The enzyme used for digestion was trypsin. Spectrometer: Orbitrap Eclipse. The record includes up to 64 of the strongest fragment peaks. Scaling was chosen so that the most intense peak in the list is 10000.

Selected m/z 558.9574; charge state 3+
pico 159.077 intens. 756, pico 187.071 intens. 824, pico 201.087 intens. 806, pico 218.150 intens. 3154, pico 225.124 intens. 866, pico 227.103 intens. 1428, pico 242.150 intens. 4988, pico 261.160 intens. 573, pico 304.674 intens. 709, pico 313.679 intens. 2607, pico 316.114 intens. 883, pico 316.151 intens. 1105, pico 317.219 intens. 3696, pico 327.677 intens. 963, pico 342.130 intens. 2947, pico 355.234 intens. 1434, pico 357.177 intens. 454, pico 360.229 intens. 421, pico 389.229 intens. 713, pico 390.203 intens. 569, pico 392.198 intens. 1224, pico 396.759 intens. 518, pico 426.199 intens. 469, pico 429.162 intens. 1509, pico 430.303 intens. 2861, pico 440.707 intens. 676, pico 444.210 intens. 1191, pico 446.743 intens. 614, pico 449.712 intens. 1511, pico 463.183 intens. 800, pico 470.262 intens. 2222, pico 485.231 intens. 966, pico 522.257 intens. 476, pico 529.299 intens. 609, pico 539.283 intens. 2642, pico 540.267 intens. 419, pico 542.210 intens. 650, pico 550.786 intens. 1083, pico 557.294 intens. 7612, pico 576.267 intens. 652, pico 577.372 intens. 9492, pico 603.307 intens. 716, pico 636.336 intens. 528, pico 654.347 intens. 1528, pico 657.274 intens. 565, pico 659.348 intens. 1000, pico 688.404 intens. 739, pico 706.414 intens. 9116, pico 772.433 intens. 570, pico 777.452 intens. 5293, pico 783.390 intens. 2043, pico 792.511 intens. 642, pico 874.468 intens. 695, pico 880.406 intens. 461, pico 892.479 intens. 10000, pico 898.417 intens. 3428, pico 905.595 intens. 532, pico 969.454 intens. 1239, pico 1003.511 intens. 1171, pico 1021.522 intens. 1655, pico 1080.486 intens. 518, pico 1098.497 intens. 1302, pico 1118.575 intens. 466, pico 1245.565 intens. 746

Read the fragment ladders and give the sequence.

With a charge of 3+, the precursor at m/z 558.9574 amounts to 1673.850 Da as a neutral molecule.

Take water plus a proton (19.018) as the start and read the y series from the C-terminus:
y2 218.150: +199.132 = a gap (could be A + K, in either order)
y3 317.219: +99.069 = V
y4 430.303: +113.084 = L/I
y5 577.372: +147.069 = F
y6 706.414: +129.042 = E
y7 777.452: +71.038 = A
y8 892.479: +115.027 = D
y9 1021.522: +129.043 = E
y10 1118.575: +97.053 = P
What remains between the final y ion and the whole peptide (MH+)? 556.28 = an open gap

b ions read from the N-terminal end; the starting point is a proton (1.007):
b2 242.150: +241.143 = a gap (could be L/I + Q, in either order)
b3 355.234: +113.084 = L/I
b4 470.262: +115.028 = D
b5 557.294: +87.032 = S
b6 654.347: +97.053 = P
b7 783.390: +129.043 = E
b8 898.417: +115.027 = D
b9 969.454: +71.037 = A
b10 1098.497: +129.043 = E
b11 1245.565: +147.068 = F

Sequence with mass gaps: <241.143>LDSPEDAEFLV<199.132>. L is written for L/I.

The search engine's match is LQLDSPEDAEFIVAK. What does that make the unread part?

241.143 Da is LQ, whose residues add up to 241.143.
199.132 Da is AK, whose residues add up to 199.132.
Calculated mass 1673.851 Da; observed 1673.850 Da.

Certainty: firm
Peak identities:
mz,ion
892.479,y8
577.372,y5
706.414,y6
557.294,b5
777.452,y7
242.150,b2
317.219,y3
898.417,b8
218.150,y2
342.130,internal PED
430.303,y4
539.283,b5-18
470.262,b4
783.390,b7
1021.522,y9
654.347,b6
429.162,internal DSPE
355.234,b3
227.103,internal PE
1098.497,b10
969.454,b9
444.210,internal QLDS
1003.511,y9-18
316.151,internal LDS
550.786,y10-18^2
316.114,internal EDA
225.124,b2-17
187.071,internal DA
201.087,internal AE
463.183,internal DAEF
159.077,internal DA-28
1245.565,b11
688.404,y6-18
603.307,y11^2
389.229,y7^2
874.468,y8-18
542.210,internal PEDAE
446.743,y8^2
529.299,a5
261.160,internal FI
390.203,internal EFI
636.336,b6-18
1080.486,b10-18
1118.575,y10
880.406,b8-18
357.177,internal QLD
360.229,internal FIV
540.267,b5-17